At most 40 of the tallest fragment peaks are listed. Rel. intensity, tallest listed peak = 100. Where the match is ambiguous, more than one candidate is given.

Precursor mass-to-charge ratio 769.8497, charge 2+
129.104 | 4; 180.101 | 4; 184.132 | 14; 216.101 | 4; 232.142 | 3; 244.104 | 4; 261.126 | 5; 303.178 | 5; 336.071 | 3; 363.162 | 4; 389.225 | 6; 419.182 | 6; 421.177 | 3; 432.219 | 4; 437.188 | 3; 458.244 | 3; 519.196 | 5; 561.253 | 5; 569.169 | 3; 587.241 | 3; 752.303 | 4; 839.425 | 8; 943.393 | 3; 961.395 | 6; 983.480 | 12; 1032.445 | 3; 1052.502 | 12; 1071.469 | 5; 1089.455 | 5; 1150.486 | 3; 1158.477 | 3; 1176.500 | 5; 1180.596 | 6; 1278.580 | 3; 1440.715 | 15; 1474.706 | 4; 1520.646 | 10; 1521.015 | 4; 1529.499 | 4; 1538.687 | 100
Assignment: LM(ox)KS(ph)PDPLEEQR
Confidence: near certain
Elemental formula: C61H104N17O25PS; Calculated monoisotopic mass: 1537.6848 Da; Error: +0.1 ppm; Matched intensity: 58%; Observed mass: 1537.685 Da
Ion assignments:
303.18	y2
432.22	y3
561.25	y4
983.48	y8
1150.49	y9
1278.58	y10
261.13	b2
389.23	b3
1052.50	y9-98
1180.60	y10-98
458.24	b4-98
961.40	b8-17
1089.46	b9-18
1538.69	p

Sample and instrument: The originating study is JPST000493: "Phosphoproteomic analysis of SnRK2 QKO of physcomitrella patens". The sample: organism: Physcomitrella patens. The proteins had been digested by trypsin. What were the spectra measured on? TripleTOF 5600.